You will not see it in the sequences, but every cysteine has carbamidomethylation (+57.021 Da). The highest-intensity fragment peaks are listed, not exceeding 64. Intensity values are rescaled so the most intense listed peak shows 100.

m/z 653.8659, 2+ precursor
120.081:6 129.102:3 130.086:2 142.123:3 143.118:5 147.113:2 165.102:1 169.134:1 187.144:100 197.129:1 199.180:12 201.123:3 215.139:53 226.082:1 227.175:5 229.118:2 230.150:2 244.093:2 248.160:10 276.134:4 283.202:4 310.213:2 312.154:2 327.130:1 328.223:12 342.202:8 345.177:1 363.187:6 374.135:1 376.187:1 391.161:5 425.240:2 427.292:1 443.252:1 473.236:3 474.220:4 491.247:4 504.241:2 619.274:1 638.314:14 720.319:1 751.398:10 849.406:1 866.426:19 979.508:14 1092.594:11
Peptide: TLLLN[Deamidated]IFQDTK (confidence 99%)
Chemical formula: C60H99N13O19
Calculated monoisotopic mass: 1305.7180 Da
Bonds covered: 9 of 10
Protein match: ERO1-like protein beta (ERO1B, Q86YB8)
Position in protein: 341-351
Observed mass: 1305.717 Da
Order not shown by the fragments: T1-L2
Labelled peaks: 120.081 [imm. F] | 129.102 [y1-H2O] | 130.086 [y1-NH3] | 147.113 [y1] | 187.144 [a2] | 197.129 [b2-H2O] | 199.180 [int LL-CO] | 201.123 [int LN[Deamidated]-CO] | 215.139 [b2] | 227.175 [int LL] | 229.118 [int LN[Deamidated]] | 230.150 [y2-H2O] | 244.093 [int QD] | 248.160 [y2] | 276.134 [int FQ] | 310.213 [b3-H2O] | 328.223 [b3] | 342.202 [int LLN[Deamidated]] | 345.177 [y3-H2O] | 363.187 [y3] | 376.187 [int N[Deamidated]IF] | 391.161 [int FQD] | 473.236 [y4-H2O] | 474.220 [y4-NH3] | 491.247 [y4] | 504.241 [int N[Deamidated]IFQ] | 638.314 [y5] | 751.398 [y6] | 849.406 [y7-NH3] | 866.426 [y7] | 979.508 [y8] | 1092.594 [y9]

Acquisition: Organism(s): Homo sapiens. Protein digestion was performed with trypsin. The fragments were produced by HCD.